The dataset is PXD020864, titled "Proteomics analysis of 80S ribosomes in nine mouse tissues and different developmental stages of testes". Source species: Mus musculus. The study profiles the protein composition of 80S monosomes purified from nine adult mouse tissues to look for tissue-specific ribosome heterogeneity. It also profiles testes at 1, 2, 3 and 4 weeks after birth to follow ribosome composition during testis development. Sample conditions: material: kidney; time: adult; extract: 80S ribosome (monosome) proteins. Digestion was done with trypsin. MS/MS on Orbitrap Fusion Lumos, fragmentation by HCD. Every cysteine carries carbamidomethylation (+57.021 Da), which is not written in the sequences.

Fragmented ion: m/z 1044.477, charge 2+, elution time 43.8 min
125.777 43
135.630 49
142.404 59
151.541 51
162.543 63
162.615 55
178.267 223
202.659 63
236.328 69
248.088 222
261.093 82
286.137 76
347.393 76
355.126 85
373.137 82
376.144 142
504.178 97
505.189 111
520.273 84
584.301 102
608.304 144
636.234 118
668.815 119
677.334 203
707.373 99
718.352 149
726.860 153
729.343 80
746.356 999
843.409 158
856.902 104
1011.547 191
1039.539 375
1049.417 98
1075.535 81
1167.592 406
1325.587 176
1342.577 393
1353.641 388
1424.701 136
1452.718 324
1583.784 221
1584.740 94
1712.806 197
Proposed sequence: RPQYSNPPVQGEVMEGADN (high, 99%)
PTMs: none
Chemical formula: C87H134N26O32S
Matched intensity: 79%
Bond coverage: 9 of 18
Organism: Mus musculus
Explained peaks: y2 at 248.09, y4 at 376.14, y5 at 505.19, y6 at 636.23, y10 at 1049.42, y13 at 1342.58, b6 at 746.36, b7 at 843.41, b9 at 1039.54, b9^2 at 520.27, b10 at 1167.59, b10^2 at 584.30, b12 at 1353.64, b12^2 at 677.33, b13 at 1452.72, b13^2 at 726.86, b14 at 1583.78, b15 at 1712.81, b15^2 at 856.90, y13-NH3 at 1325.59, b6-NH3 at 729.34, b12-NH3^2 at 668.82, b13-NH3^2 at 718.35, internal-ME at 261.09, internal-GEV at 286.14, internal-EGAD at 373.14, internal-PPVQGE at 608.30